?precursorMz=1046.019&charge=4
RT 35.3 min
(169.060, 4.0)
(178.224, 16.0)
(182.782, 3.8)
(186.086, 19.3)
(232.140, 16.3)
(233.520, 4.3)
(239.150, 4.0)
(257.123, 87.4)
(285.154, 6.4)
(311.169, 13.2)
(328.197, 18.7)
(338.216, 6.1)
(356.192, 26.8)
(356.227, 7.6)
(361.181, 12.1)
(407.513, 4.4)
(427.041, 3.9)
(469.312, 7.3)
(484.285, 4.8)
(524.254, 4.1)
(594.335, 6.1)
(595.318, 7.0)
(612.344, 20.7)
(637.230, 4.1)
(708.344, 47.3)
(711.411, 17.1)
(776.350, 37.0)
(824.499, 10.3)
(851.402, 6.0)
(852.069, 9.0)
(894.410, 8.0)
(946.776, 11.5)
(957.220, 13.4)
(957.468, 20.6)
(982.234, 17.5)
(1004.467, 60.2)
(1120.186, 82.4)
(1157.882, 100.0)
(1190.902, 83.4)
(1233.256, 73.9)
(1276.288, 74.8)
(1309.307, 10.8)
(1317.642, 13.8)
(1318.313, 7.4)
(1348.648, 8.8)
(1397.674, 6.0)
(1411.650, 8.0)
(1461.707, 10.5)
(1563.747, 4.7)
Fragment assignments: 169.060 [b2-NH3] | 186.086 [b2] | 232.140 [y2] | 257.123 [b3] | 285.154 [int. NAV] | 328.197 [a4] | 356.192 [b4] | 356.227 [int. VKQ] | 361.181 [y3] | 469.312 [int. KQVL] | 484.285 [b5] | 594.335 [b6-H2O] | 595.318 [b6-NH3] | 612.344 [b6] | 708.344 [y13^2+] | 711.411 [b7] | 776.350 [y7] | 824.499 [b8] | 851.402 [y24^3+] | 894.410 [y25^3+] | 1004.467 [y19^2+] | 1233.256 [y34^3+] | 1397.674 [y13-H2O]
Possible identities:
- ANAVKQVLTQQYGVESSRVDSVGYGETRPVADNATEEGR, probability 0.90
Monoisotopic mass: 4180.0421 Da; Explained intensity: 49%; Backbone bonds with an ion: 14 of 38; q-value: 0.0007; Precursor neutral mass: 4180.047 Da; Residues the ladder does not order: A1-N2, T9-V14, S16-D20, S21-E26, T27-D32, N33-E36, G38-R39

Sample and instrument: The protein sample was treated with trypsin for digestion. Fragmentation by HCD; spectra measured on Orbitrap Fusion Lumos.